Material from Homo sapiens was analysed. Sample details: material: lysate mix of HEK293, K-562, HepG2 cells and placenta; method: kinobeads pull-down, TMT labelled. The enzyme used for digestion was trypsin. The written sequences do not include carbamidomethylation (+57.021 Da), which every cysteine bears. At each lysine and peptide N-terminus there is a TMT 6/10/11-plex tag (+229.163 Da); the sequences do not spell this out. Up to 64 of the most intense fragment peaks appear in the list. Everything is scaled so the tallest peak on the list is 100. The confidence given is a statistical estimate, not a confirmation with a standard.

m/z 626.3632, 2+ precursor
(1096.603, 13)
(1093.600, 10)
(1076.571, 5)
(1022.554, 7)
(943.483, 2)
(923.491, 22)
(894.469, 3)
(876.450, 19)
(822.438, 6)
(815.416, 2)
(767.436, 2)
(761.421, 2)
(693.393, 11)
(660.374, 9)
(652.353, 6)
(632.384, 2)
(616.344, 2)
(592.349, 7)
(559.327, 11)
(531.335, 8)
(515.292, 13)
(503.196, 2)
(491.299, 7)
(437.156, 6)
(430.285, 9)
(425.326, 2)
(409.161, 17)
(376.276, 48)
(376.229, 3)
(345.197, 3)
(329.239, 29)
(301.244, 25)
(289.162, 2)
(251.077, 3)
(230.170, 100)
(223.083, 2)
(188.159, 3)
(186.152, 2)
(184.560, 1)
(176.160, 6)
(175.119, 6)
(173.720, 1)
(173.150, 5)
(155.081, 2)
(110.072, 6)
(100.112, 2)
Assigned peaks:
230.17 whole tag
301.24 a1
329.24 b1
376.28 y1
430.29 b2
491.30 y2
531.34 a3
559.33 b3
592.35 y3
632.38 a4
660.37 b4
693.39 y4
761.42 b5
822.44 y5
876.45 b6
923.49 y6
ID: VTETTDK
Match confidence: very high
Mods: only the fixed ones
Calculated monoisotopic mass: 1250.7124 Da
Error: -0.4 ppm
Share of listed intensity explained: 69%
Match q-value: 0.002
From protein: TGF-beta receptor type-1 (TGFBR1, P36897)
Residues: 58-64
Measured neutral mass: 1250.712 Da
Residues the ladder does not order: none